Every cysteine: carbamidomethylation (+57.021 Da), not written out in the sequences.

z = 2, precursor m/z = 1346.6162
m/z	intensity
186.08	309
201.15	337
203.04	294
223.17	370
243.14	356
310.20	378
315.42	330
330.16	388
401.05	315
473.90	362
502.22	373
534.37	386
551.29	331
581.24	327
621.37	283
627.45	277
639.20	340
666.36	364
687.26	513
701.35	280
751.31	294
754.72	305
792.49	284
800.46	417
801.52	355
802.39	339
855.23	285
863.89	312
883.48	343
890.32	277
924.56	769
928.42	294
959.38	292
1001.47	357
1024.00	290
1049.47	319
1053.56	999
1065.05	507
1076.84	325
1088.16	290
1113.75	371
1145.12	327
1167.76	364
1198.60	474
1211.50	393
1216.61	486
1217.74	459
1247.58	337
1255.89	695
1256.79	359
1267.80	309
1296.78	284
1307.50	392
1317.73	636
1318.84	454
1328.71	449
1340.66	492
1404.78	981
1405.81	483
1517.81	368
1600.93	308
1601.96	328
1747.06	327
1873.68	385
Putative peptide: SLEATNADGSNDLSTYEANTSQLYK (99%)
Monoisotopic mass: 2691.2148 Da | Precursor mass error: +1.1 ppm | Protein match: Uncharacterized protein (Tb08.5H5.480, Q57UJ2) | Protein's organism: Trypanosoma brucei
Marked peaks: [(310.20, "y2"), (551.29, "y4"), (924.56, "y8"), (1053.56, "y9"), (1216.61, "y10"), (1317.73, "y11"), (1404.78, "y12"), (1517.81, "y13"), (201.15, "b2"), (330.16, "b3"), (502.22, "b5"), (687.26, "b7"), (621.37, "y5-NH3"), (928.42, "b10-H2O"), (1217.74, "y10 13C"), (1318.84, "y11 13C"), (1405.81, "y12 13C")]

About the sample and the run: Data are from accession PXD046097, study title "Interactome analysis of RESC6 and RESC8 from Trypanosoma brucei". The biological source of the sample is Trypanosoma brucei. The sample: strain: procyclic form 29-13; material: mitochondrial extract; extract: streptavidin pulldown of biotinylated proteins; genotype: RESC8-TurboID, RESC14 RNAi. Protein digestion was performed with trypsin. The instrument in this experiment was Orbitrap Fusion Lumos; ions were fragmented by HCD. Fragment tolerance: 0.5 m/z.